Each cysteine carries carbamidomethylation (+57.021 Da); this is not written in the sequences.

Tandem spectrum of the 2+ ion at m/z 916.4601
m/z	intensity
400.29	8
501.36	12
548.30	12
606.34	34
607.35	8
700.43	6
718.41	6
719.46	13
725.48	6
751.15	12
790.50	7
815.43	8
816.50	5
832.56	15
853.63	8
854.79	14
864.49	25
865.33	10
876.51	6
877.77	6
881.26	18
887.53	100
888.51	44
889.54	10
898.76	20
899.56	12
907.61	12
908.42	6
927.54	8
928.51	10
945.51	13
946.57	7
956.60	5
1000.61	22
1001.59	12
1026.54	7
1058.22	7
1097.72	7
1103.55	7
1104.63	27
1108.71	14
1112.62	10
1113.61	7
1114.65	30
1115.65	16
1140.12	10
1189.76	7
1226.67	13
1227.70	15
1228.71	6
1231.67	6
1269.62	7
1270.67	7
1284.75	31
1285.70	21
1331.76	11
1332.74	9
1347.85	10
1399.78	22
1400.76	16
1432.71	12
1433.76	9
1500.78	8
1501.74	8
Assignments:
548.30 b5
606.34 y6
607.35 y6 iso1
718.41 b7
719.46 y7
751.15 y15²⁺
790.50 y8
815.43 b8-NH3
832.56 b8 or y16²⁺
881.26 y17²⁺
887.53 y9
888.51 y9 iso1
907.61 p-H2O²⁺
927.54 b9-H2O
928.51 b9-NH3
945.51 b9
946.57 b9 iso1
1000.61 y10
1001.59 y10 iso1
1097.72 y11-NH3
1113.61 b11
1114.65 y11
1115.65 y11 iso1
1226.67 b12
1227.70 y12
1228.71 y12 iso1
1284.75 y13
1285.70 y13 iso1
1399.78 y14
1400.76 y14 iso1
1500.78 y15
1501.74 y15 iso1
Assignment: APYTN(+0.98)GLNLPAIGSATDR (95%)
Monoisotopic mass: 1830.9112 Da
Precursor mass error: -3.0 ppm
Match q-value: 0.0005
Protein: Dihydrolipoyl dehydrogenase (CHLRE_01g016514v5, A0A2K3E5S1)
Protein's organism: Chlamydomonas reinhardtii
Neutral mass: 1830.906 Da
Residues whose order the peaks leave open: P2-Y3, G13-R18

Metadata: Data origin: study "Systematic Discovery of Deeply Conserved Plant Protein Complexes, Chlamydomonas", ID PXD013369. Organism: Chlamydomonas reinhardtii. The sample: run type: fraction series; material: whole cells; fraction: 50. Proteins were subjected to digestion with trypsin. Precursor fragmentation: CID. Fragments were measured at unit resolution, so match them within 0.5 m/z.